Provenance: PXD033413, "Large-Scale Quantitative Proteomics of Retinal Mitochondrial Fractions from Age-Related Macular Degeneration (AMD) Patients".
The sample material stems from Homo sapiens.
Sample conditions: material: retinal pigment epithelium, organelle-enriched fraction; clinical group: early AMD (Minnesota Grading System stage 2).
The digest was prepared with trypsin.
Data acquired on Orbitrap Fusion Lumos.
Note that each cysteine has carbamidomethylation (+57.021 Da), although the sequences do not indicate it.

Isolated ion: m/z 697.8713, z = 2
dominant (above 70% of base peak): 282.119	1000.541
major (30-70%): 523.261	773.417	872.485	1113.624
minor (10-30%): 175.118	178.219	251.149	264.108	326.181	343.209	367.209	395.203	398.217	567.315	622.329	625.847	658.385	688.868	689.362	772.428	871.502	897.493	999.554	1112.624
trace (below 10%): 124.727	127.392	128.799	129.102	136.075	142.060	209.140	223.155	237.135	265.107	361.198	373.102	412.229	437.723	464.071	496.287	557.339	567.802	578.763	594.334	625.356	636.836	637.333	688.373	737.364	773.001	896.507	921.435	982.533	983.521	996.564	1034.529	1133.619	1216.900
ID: SGHLQVN[+0.9840]TTLPAR
Estimated probability: 0.99
Theoretical neutral mass: 1393.7314 Da
Error: -2.4 ppm
Share of listed intensity explained: 73%
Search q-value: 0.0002
Observed mass: 1393.728 Da
Annotation: {"y1+": 175.118, "y3+": 343.209, "y5+": 557.339, "y6+": 658.385, "y7+": 773.417, "y8+": 872.485, "y9+": 1000.541, "y10+": 1113.624, "y11++": 625.847, "b3+": 282.119, "b4+": 395.203, "b5+": 523.261, "b6+": 622.329, "b7+": 737.364, "y3-NH3+": 326.181, "y9-H2O+": 982.533, "y9-NH3+": 983.521, "b3-H2O+": 264.108, "b9-H2O+": 921.435, "b10-H2O+": 1034.529, "a4+": 367.209, "a6+": 594.334, "precursor-H2O++": 688.868, "precursor-NH3++": 689.362, "internal-HL-CO": 223.155, "internal-HL": 251.149}